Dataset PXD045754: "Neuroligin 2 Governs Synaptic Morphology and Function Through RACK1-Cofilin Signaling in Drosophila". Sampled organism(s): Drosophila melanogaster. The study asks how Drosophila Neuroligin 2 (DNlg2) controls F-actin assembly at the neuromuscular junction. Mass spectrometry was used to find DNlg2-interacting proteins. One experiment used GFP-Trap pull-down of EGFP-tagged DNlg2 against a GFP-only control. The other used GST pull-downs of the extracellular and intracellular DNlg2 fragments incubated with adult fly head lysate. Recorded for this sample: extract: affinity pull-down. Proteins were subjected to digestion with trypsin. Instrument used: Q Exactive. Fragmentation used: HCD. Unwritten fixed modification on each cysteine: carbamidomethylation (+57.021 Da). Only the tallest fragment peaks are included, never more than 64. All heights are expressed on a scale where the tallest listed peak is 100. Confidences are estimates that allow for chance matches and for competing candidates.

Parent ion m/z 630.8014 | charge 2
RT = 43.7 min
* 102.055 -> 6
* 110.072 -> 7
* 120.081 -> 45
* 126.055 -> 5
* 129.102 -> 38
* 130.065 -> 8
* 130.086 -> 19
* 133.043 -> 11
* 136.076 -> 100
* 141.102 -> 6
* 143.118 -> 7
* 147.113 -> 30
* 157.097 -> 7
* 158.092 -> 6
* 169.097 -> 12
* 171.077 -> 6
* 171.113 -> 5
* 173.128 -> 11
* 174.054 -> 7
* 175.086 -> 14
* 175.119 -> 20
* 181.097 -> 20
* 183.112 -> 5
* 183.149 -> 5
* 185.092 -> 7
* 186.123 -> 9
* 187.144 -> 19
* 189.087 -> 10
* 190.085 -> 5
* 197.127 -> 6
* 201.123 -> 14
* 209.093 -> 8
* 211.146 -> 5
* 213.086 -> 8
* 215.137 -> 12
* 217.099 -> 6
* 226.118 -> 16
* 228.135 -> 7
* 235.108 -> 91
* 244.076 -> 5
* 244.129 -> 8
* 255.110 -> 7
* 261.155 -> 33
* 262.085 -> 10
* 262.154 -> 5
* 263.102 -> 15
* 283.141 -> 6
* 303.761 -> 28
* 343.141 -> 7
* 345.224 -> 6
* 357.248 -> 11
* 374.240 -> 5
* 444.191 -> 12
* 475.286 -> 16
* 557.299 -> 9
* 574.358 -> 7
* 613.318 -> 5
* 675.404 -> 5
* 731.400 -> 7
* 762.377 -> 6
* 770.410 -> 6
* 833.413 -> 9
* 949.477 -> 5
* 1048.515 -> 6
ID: DFYCTVTINK
P(correct): 0.99
PTMs: only the fixed ones
Elemental formula: C56H85N13O18S
Calculated mass: 1259.5856 Da
Precursor mass error: +2.1 ppm
Intensity explained: 60%
Cleavages seen: 7 of 9
Source protein: Large ribosomal subunit protein bL9m (mRpL9, Q9VF89)
Taxon: Drosophila melanogaster
Fragment ions:
m/z 120.081: Imm-F
m/z 129.102: y1-H2O
m/z 130.086: y1-NH3
m/z 133.043: Imm-C(cam)
m/z 136.076: Imm-Y
m/z 147.113: y1
m/z 173.128: internal TV-CO
m/z 183.112: internal TV-H2O
m/z 187.144: internal TI-CO
m/z 197.127: internal TI-H2O
m/z 201.123: internal TV
m/z 215.137: internal TI
m/z 228.135: internal IN
m/z 235.108: a2
m/z 244.076: internal CT-H2O
m/z 244.129: y2-NH3
m/z 261.155: y2
m/z 262.085: internal CT
m/z 263.102: b2
m/z 374.240: y3
m/z 475.286: y4
m/z 574.358: y5
m/z 675.404: y6